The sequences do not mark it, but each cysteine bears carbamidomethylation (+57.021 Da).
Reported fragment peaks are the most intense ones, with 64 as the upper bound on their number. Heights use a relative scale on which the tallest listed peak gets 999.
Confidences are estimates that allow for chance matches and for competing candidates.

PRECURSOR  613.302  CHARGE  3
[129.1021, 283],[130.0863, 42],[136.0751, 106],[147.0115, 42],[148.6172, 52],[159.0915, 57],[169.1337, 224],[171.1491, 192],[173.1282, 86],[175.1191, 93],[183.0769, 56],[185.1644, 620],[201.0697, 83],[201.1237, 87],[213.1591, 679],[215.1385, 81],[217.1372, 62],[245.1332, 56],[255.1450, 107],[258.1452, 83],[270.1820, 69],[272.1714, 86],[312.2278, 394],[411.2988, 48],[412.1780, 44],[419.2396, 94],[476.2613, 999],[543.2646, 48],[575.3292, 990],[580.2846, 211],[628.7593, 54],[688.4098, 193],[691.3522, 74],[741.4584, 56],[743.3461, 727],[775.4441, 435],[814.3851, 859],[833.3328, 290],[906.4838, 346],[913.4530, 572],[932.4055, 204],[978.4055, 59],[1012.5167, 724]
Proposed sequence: IMGDTDEAVMSIVGFPR - 0.99
Mods: none
Chemical formula: C79H128N20O26S2
Cleavages seen: 10 of 16
Protein match: Glutamate--cysteine ligase (NEMVEDRAFT_v1g180776, A7RQE0)
Position in protein: 134-150
Observed mass: 1836.884 Da
Stretches of unproven order: I1-M2, G3-A8
Fragment annotation:
[129.1021, 283] = ?,[130.0863, 42] = ?,[136.0751, 106] = ?,[147.0115, 42] = ?,[148.6172, 52] = ?,[159.0915, 57] = ?,[169.1337, 224] = ?,[171.1491, 192] = ?,[173.1282, 86] = ?,[175.1191, 93] = y1,[183.0769, 56] = ?,[185.1644, 620] = ?,[201.0697, 83] = ?,[201.1237, 87] = ?,[213.1591, 679] = ?,[215.1385, 81] = ?,[217.1372, 62] = a2,[245.1332, 56] = b2,[255.1450, 107] = y2-NH3,[258.1452, 83] = ?,[270.1820, 69] = int. IVG,[272.1714, 86] = y2,[312.2278, 394] = ?,[411.2988, 48] = ?,[412.1780, 44] = ?,[419.2396, 94] = y3,[476.2613, 999] = y4,[543.2646, 48] = ?,[575.3292, 990] = y5,[580.2846, 211] = ?,[628.7593, 54] = ?,[688.4098, 193] = y6,[691.3522, 74] = ?,[741.4584, 56] = ?,[743.3461, 727] = ?,[775.4441, 435] = y7,[814.3851, 859] = ?,[833.3328, 290] = b8,[906.4838, 346] = y8,[913.4530, 572] = ?,[932.4055, 204] = b9,[978.4055, 59] = ?,[1012.5167, 724] = ?

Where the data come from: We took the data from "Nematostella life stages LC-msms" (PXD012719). The origin of the sample is Nematostella vectensis. Enzyme used for proteolysis: trypsin. Tandem mass spectra were obtained on Q Exactive. The software merged each recognised isotope cluster into one peak at charge 1.